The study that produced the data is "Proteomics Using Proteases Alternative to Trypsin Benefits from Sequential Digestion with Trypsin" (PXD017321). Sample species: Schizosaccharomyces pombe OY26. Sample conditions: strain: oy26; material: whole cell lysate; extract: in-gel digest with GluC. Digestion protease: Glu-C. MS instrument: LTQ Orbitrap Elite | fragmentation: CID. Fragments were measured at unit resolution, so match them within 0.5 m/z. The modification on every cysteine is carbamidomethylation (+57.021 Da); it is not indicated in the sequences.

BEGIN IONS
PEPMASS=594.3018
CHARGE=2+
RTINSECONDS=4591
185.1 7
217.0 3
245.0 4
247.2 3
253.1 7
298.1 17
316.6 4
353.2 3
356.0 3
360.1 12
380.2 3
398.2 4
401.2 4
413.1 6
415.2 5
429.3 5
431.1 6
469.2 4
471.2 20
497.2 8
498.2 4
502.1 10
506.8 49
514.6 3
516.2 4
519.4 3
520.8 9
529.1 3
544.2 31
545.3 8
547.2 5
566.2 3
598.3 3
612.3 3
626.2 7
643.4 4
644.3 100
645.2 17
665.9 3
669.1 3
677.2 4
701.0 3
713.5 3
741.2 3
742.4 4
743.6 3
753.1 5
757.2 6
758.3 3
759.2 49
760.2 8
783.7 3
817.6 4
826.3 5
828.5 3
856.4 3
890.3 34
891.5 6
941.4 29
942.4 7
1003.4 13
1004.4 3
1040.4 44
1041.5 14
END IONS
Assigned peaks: y2+ +VE (247.2) | y5+ +GKD (547.2) | y6+ +P (644.3) | y7+ +D (759.2) | y8+ +M (890.3) | y9+ +I (1003.4) | y9++ (502.1) | b2+ +LA (185.1) | b3+ +I (298.1) | b4+ +M (429.3) | b5+ +D (544.2) | b8+ +PGK (826.3) | b9+ +D (941.4) | b9++ (471.2) | b10+ +V (1040.4) | b10++ (520.8) | y6-H2O+ (626.2) | y7-H2O+ (741.2) | a4+ (401.2) | a5+ (516.2) | b5+ M+1 (545.3) | y6+ M+1 (645.2) | y7+ M+1 (760.2) | b9+ M+1 (942.4) | y9+ M+1 (1004.4) | b10+ M+1 (1041.5)
Top hit: LAIMDPGKDVE [0.99]
Formula: C51H86N12O18S
Error: -1.1 ppm
Intensity explained: 69%
Bond coverage: 8 of 10
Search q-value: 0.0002
Source protein: Probable proteasome subunit alpha type-4 (pre6, Q10329)
Residues: 208-218
Organism: Schizosaccharomyces pombe
Stretches of unproven order: L1-A2, G7-K8